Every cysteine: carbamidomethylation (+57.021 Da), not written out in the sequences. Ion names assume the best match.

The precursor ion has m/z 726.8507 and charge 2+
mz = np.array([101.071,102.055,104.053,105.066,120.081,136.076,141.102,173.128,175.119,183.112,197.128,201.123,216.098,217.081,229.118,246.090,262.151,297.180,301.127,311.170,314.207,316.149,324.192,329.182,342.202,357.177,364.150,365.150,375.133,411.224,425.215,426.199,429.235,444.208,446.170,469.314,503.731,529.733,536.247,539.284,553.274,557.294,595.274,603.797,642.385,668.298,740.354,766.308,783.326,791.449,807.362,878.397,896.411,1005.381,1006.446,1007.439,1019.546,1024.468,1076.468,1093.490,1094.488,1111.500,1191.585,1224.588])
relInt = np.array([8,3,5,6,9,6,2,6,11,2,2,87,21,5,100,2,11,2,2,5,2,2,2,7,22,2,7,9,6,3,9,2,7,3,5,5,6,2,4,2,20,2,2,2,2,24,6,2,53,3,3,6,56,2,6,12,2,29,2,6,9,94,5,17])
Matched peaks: 229.118: b2, 1111.500: y9, 201.123: a2, 896.411: y7, 783.326: y6, 1024.468: y8, 668.298: y5, 342.202: b3, 216.098: internal-SQ, 553.274: y4, 1224.588: y10, 1007.439: y8-17, 175.119: y1, 262.151: y2, 425.215: y3, 101.071: Imm-Q, 329.182: internal-LSQ, 429.235: b4, 878.397: y7-18, 136.076: Imm-Y, 503.731: y8-18^2, 1093.490: y9-18, 311.170: internal-LSQ-18, 536.247: y4-17, 444.208: internal-SQLD, 411.224: b4-18, 314.207: a3, 324.192: b3-18, 539.284: b5-18, 557.294: b5, 357.177: internal-QLD, 766.308: y6-17, 603.797: y10-18^2
Interpretation: DLLSQLDDQYSR
Probability correct: 99%
Modified residues: none
Chemical formula: C61H97N17O24
Backbone bonds with an ion: 10 of 11
Precursor neutral mass: 1451.687 Da
Residues the ladder does not order: D1-L2

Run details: The sample was obtained from Homo sapiens. Recorded for this sample: run type: fraction series; strain: Hep3B; material: cells; health: hepatocellular carcinoma; method: Q Exactive, data-dependent LC-MS/MS; fraction: fraction 1. Acquired with HCD fragmentation.